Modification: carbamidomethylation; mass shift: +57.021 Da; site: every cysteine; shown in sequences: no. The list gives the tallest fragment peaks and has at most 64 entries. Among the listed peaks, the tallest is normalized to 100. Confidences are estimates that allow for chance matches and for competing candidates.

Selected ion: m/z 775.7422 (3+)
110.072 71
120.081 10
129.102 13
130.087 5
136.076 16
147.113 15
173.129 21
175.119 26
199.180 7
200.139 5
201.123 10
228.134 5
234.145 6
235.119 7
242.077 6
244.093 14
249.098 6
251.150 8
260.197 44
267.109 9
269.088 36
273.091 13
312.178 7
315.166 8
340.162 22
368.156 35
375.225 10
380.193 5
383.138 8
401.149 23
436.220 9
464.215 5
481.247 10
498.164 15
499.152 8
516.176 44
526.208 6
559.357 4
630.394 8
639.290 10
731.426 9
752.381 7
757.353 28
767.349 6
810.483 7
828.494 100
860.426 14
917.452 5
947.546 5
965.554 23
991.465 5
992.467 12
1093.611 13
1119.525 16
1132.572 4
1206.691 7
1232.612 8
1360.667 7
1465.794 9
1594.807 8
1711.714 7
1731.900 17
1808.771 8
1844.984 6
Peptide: D[-18.0106]GNVLLHEMQIQHPTASLIAR (strong)
PTMs: dehydration on D1; Theoretical neutral mass: 2324.2059 Da; Error: -0.5 ppm; Matched intensity: 56%; Neutral mass: 2324.205 Da; Order taken from the database: D1-N3, H7-E8, P14-T15, S17-A20
Ions assigned: 110.072: imm(H); 173.129: internal SL-CO; 175.119: y1; 201.123: internal SL; 235.119: internal HP; 249.098: internal HE-H2O; 251.150: internal LH; 267.109: internal HE; 269.088: b3; 340.162: a4; 368.156: b4; 380.193: internal LHE; 464.215: b5-NH3; 526.208: internal HEMQ; 559.357: y5; 630.394: y6; 810.483: y8-H2O; 828.494: y8; 860.426: b8; 947.546: y9-H2O; 965.554: y9; 991.465: b9; 1093.611: y10; 1119.525: b10; 1206.691: y11; 1232.612: b11; 1360.667: b12; 1465.794: y13; 1731.900: y15; 1844.984: y16

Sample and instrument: Organisms in this study: Spodoptera frugiperda and Trichoplusia ni. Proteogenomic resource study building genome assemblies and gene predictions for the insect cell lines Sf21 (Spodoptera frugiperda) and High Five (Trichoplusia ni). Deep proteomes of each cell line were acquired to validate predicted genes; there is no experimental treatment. The sample: strain: Sf21; material: cells; extract: tryptic peptides, high pH reversed-phase prefractionated; method: MaxQuant Andromeda peak list, HCD FTMS. Enzyme: trypsin. These are deconvoluted peaks, so an ion of higher charge, the precursor included, can appear at its 1+ m/z.